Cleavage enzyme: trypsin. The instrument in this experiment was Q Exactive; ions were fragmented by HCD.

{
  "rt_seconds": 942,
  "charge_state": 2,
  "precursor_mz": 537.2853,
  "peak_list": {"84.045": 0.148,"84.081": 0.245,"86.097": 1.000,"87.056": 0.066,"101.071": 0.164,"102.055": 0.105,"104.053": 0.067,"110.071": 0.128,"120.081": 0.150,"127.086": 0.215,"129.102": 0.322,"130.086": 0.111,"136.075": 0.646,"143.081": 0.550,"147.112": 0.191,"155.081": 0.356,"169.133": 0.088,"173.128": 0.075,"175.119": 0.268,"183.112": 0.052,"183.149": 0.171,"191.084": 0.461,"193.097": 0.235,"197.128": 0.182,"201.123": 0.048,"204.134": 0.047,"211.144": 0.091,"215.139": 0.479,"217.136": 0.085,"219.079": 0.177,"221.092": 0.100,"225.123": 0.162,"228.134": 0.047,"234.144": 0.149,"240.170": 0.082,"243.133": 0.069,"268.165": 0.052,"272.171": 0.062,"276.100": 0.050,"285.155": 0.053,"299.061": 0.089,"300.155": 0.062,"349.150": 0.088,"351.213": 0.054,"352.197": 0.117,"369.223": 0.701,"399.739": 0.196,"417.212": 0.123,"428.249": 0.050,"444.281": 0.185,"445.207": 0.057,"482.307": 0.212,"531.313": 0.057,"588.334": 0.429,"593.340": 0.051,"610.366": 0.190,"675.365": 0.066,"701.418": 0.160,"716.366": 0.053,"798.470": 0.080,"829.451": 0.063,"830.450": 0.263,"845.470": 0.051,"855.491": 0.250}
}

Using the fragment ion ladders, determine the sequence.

For precursor m/z 537.2853 and charge 2+: neutral mass 1072.556 Da.

The y series is read from the C-terminus and starts from water plus a proton (19.018):
y1 147.112: +128.094 = K
y2 234.144: +87.032 = S
y4 444.281: +210.137 = tentatively L/I + P, order unknown
y5 531.313: +87.032 = S
y6 588.334: +57.021 = G
y7 701.418: +113.084 = L/I
y8 798.470: +97.052 = P
y9 855.491: +57.021 = G
Subtract the last y ion from the whole peptide (MH+): 218.07 = tentatively A + M(+15.99), or M + S, order unknown

b ladder (N-terminus first), start = proton (1.007):
b2 219.079: +218.072 = tentatively A + M(+15.99), or M + S, order unknown
b3 276.100: +57.021 = G

Result: (218.072 Da)GPLGS(210.137 Da)SK, incomplete where a mass is shown. I and L are not distinguished.

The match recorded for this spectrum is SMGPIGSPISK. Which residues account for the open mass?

218.072: SM, 218.073 by calculation
210.137: PI, 210.137 by calculation
The whole peptide comes to 1072.559 Da, against 1072.556 measured.

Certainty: high, 99%
Fragment matches:
| m/z | ion |
|---|---|
| 84.081 | K-NH3 immonium |
| 86.097 | L/I immonium |
| 104.053 | M immonium |
| 129.102 | y1-H2O |
| 130.086 | y1-NH3 |
| 147.112 | y1 |
| 191.084 | a2 |
| 219.079 | b2 |
| 234.144 | y2 |
| 268.165 | internal-GPI |
| 276.100 | b3 |
| 351.213 | y7 2+ |
| 399.739 | y8 2+ |
| 428.249 | y9 2+ |
| 444.281 | y4 |
| 531.313 | y5 |
| 588.334 | y6 |
| 701.418 | y7 |
| 798.470 | y8 |
| 855.491 | y9 |